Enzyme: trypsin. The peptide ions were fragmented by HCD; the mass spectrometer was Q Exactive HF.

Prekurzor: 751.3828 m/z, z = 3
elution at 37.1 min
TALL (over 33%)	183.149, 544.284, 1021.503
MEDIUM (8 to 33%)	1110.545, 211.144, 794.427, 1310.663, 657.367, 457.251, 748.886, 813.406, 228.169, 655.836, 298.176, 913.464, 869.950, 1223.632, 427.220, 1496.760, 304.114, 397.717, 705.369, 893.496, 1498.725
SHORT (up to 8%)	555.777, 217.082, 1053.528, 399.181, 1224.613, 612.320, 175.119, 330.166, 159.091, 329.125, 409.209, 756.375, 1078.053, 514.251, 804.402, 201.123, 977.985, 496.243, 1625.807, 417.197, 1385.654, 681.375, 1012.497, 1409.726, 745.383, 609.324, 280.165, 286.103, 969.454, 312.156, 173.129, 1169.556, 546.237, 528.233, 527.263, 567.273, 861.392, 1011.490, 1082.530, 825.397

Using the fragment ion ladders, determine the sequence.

From precursor m/z 751.3828 and charge 3+, the neutral mass comes to 2251.127 Da.

y ions: C-terminus first, starting mass water plus a proton (19.018):
y1 175.119: +156.101 = R
y? 457.251: +282.132 = a stretch of undetermined residues
y? 544.284: +87.033 = S
y? 657.367: +113.083 = L/I
y? 794.427: +137.060 = H
y? 893.496: +99.069 = V
y? 1053.528: +160.032 = C(+57.02)
y? 1110.545: +57.017 = G
y? 1223.632: +113.087 = L/I
y? 1310.663: +87.031 = S
y? 1409.726: +99.063 = V
y? 1496.760: +87.034 = S
y? 1625.807: +129.047 = E
Delta mass, final y ion to intact peptide (MH+): 626.33 = a stretch of undetermined residues

b ions read from the N-terminal end; the starting point is a proton (1.007):
b2 211.144: +210.137 = maybe L/I + P; order not shown
b3 298.176: +87.032 = S
b4 427.220: +129.044 = E
b5 514.251: +87.031 = S
b7 756.375: +242.124 = maybe E + L/I, or K + N; order not shown

Given the precursor mass, the b ion at 514.251 and the y ion at 1625.807 break bonds that are 113.08 apart: L/I

These singly charged ions give only part of the sequence: (210.137 Da)SESLESVSLGC(cam)VHLS(282.132 Da)R. Any L could be I.

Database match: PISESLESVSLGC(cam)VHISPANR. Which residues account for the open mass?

210.137 = PI (calculated 210.137)
282.132 = PAN (calculated 282.133)
Total: 2251.127 Da calculated, 2251.127 Da from the precursor.

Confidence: very strong, 99%
Explained peaks: int IS-CO 173.129 | y1 175.119 | a2 183.149 | int IS 201.123 | b2 211.144 | int SE 217.082 | b3-H2O 280.165 | int SES-H2O 286.103 | b3 298.176 | int SES 304.114 | int ISE-H2O 312.156 | int ISE 330.166 | y7++ 397.717 | b4-H2O 409.209 | int ISES 417.197 | b4 427.220 | y4 457.251 | b5-H2O 496.243 | b5 514.251 | y9++ 527.263 | y5 544.284 | y10++ 555.777 | b6-H2O 609.324 | y11++ 612.320 | y12++ 655.836 | y6 657.367 | y13++ 705.369 | p-H2O+++ 745.383 | y14++ 748.886 | b7 756.375 | y7 794.427 | y15-H2O++ 804.402 | y15++ 813.406 | b8-H2O 825.397 | y16++ 869.950 | y8 893.496 | y17++ 913.464 | y18++ 977.985 | b10-H2O 1011.490 | y19-H2O++ 1012.497 | y19++ 1021.503 | y9 1053.528 | y20++ 1078.053 | y10 1110.545 | y11 1223.632 | y12 1310.663 | y13 1409.726 | y14 1496.760 | y15 1625.807